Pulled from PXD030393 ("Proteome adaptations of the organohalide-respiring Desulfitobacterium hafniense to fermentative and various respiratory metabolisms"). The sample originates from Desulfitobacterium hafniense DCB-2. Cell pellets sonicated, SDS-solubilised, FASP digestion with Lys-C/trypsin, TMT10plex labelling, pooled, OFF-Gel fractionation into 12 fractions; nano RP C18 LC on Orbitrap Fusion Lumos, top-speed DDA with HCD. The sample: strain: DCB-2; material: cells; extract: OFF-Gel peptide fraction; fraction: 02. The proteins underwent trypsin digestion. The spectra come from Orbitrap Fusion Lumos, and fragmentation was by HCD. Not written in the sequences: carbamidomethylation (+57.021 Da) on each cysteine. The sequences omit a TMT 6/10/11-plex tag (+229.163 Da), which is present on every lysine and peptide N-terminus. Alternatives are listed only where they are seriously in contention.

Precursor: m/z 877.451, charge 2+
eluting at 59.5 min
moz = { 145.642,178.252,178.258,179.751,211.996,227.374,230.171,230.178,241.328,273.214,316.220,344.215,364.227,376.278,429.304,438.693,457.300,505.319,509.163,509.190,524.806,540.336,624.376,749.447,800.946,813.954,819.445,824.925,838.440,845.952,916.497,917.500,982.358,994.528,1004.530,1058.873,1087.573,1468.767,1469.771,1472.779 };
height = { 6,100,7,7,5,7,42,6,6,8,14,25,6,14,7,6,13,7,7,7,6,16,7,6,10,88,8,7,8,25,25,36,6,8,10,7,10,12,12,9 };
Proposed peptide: NLM[Oxidation]M[Oxidation]SPGEQEK
Chance of being right: 0.99
PTMs: oxidation on M3 and oxidation on M4
Elemental formula: C67[13C]8H126N16[15N]2O25S2
Theoretical neutral mass: 1752.8792 Da
Matched intensity: 28%
Taxon: Desulfitobacterium hafniense
Residues whose order the peaks leave open: M3-S5, G7-Q9
Explained peaks: 230.171 -> tag ion, 316.220 -> a1, 344.215 -> b1, 376.278 -> y1, 429.304 -> a2, 457.300 -> b2, 505.319 -> y2, 540.336 -> b3-CH4SO, 819.445 -> y5, 916.497 -> y6